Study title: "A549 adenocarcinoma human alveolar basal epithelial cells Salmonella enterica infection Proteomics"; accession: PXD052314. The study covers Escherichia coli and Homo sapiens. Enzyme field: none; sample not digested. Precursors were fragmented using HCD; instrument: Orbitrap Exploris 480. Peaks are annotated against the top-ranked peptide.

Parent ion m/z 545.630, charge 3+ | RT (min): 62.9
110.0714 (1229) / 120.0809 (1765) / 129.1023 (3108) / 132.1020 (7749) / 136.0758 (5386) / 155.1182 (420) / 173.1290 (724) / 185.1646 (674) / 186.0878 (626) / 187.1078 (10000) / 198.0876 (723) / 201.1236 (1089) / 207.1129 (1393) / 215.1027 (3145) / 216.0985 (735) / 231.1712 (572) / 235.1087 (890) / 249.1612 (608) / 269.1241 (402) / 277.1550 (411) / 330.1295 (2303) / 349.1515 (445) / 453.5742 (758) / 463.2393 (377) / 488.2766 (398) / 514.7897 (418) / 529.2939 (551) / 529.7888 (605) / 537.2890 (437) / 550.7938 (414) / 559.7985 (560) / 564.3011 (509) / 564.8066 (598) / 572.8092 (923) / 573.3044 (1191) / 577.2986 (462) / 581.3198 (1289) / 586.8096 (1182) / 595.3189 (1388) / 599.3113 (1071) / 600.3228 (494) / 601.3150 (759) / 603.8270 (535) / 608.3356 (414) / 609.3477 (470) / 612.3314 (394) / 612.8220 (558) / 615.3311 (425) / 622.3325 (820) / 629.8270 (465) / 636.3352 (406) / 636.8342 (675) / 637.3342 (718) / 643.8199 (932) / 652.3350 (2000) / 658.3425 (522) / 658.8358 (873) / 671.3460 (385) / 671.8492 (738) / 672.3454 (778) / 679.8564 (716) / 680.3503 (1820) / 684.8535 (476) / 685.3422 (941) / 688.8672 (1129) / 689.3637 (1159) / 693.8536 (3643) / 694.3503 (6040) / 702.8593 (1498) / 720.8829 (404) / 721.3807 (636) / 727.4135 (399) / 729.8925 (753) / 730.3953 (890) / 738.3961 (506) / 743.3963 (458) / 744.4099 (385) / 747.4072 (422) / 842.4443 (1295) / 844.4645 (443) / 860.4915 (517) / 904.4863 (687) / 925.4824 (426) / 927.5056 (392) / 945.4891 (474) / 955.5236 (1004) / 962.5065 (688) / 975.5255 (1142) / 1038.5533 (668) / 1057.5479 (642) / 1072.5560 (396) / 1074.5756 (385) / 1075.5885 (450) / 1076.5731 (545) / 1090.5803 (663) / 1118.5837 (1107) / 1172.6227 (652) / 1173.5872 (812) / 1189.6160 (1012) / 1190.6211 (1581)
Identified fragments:
* 132.1020 = y1 +L
* 231.1712 = y2 +V
* 680.3503 = y6
* 215.1027 = b2 +DV
* 330.1295 = b3 +D
* 599.3113 = b5 +IR
* 727.4135 = b6 +K
* 842.4443 = b7 +D
* 955.5236 = b8 +L
* 1118.5837 = b9 +Y
* 559.7985 = b9++
* 1189.6160 = b10 +A
* 595.3189 = b10++
* 652.3350 = b11++ +N
* 702.8593 = b12++ +T
* 550.7938 = b9-H2O++
* 586.8096 = b10-NH3++
* 643.8199 = b11-NH3++
* 693.8536 = b12-H2O++
* 694.3503 = b12-NH3++
* 743.3963 = b13-H2O++
* 187.1078 = a2
* 173.1290 = int(TV-CO)
* 186.0878 = int(AN)
* 198.0876 = int(NT-H2O)
* 201.1236 = int(TV)
* 207.1129 = int(YA-CO)
* 216.0985 = int(NT)
* 235.1087 = int(YA)
* 249.1612 = int(LY-CO)
* 277.1550 = int(LY)
* 349.1515 = int(YAN)
* 136.0758 = imm(Y)
Possible peptides:
  DVDIRKDLYANTVL (very strong)
PTMs: none
Molecular formula: C72H119N19O24
Explained intensity: 57%
Backbone bonds with an ion: 11 of 13